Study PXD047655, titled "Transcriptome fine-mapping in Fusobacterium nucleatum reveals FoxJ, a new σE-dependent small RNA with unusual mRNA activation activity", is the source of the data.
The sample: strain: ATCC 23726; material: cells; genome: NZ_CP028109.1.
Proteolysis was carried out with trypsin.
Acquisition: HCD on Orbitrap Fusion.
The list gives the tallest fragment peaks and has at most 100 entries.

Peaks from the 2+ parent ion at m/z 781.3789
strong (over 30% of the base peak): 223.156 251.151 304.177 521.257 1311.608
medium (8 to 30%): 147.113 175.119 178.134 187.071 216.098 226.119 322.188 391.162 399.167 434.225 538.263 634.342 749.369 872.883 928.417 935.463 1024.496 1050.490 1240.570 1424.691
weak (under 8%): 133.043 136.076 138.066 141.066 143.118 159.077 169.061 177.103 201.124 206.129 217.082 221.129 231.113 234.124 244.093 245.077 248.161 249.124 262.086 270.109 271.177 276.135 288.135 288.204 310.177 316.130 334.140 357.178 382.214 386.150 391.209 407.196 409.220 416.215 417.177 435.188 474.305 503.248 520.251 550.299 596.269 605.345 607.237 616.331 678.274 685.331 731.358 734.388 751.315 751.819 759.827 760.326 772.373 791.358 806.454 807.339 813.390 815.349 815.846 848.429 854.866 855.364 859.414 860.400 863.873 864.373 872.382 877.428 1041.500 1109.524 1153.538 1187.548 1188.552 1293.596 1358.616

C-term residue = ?
Residue: lysine (K).

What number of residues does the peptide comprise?
Length: 14 residues.

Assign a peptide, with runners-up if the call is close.
HLASEFQDLSEGTK
Probability: 0.99

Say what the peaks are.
{"147.11": "y1", "248.16": "y2", "434.23": "y4", "521.26": "y5", "634.34": "y6", "749.37": "y7", "877.43": "y8", "1024.50": "y9", "1153.54": "y10", "1240.57": "y11", "1311.61": "y12", "1424.69": "y13", "251.15": "b2", "322.19": "b3", "409.22": "b4", "538.26": "b5", "685.33": "b6", "813.39": "b7", "407.20": "b7²⁺", "928.42": "b8", "1041.50": "b9", "416.22": "y4-H2O", "503.25": "y5-H2O", "616.33": "y6-H2O", "731.36": "y7-H2O", "859.41": "y8-H2O", "860.40": "y8-NH3", "1293.60": "y12-H2O", "304.18": "b3-H2O", "391.21": "b4-H2O", "520.25": "b5-H2O", "223.16": "a2", "772.37": "precursor-H2O²⁺", "141.07": "internal AS-H2O", "159.08": "internal AS", "201.12": "internal LS", "216.10": "internal QD-CO", "217.08": "internal SE", "244.09": "internal QD", "276.14": "internal FQ", "357.18": "internal QDL", "391.16": "internal FQD"}
Likely also present: EGFTC[Carbamidomethyl]PQC[Carbamidomethyl]GNHDSNEMSVIR/3 at m/z 779.99, with y1 175.12, b2 187.07, y2 288.20, b3 334.14, b4 435.19, y4 474.31, y5 605.35, y6 734.39, y7 848.43, y8 935.46, y9 1050.49, y10 1187.55, y12 1358.62